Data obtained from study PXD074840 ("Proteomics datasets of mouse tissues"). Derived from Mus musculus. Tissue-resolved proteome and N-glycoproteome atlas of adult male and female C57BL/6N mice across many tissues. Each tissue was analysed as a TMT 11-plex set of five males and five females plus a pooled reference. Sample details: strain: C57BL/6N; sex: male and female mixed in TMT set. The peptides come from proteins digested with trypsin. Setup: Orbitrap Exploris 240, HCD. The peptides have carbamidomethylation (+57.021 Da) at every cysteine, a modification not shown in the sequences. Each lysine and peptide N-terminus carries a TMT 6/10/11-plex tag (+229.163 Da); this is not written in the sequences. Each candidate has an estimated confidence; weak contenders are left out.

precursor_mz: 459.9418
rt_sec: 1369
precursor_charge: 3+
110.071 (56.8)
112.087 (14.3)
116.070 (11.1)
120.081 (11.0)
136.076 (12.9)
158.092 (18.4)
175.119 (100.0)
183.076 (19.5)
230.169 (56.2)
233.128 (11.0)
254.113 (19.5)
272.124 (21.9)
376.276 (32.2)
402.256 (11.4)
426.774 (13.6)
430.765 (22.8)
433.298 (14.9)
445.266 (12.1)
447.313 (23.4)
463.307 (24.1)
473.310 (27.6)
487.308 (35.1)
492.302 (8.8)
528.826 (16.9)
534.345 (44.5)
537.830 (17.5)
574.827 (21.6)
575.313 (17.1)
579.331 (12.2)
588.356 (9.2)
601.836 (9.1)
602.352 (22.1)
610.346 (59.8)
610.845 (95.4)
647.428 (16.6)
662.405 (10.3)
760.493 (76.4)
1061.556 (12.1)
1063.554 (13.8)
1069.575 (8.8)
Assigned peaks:
175.119  y1
230.169  tag ion
487.308  b5^2+
430.765  b4^2+
602.352  b7^2+
158.092  y1-NH3
537.830  b6^2+
575.313  y5
528.826  b6-H2O^2+
112.087  R-NH3 immonium
402.256  b3^2+
Sequence: SKEGLTER
Certainty: confident
PTMs: only the fixed ones
Monoisotopic mass: 1376.8029 Da
Mass error: +0.5 ppm
Source protein: Lysine--tRNA ligase (Kars1, Q99MN1)
Residues: 476-483
Measured neutral mass: 1376.804 Da
Order taken from the database: S1-E3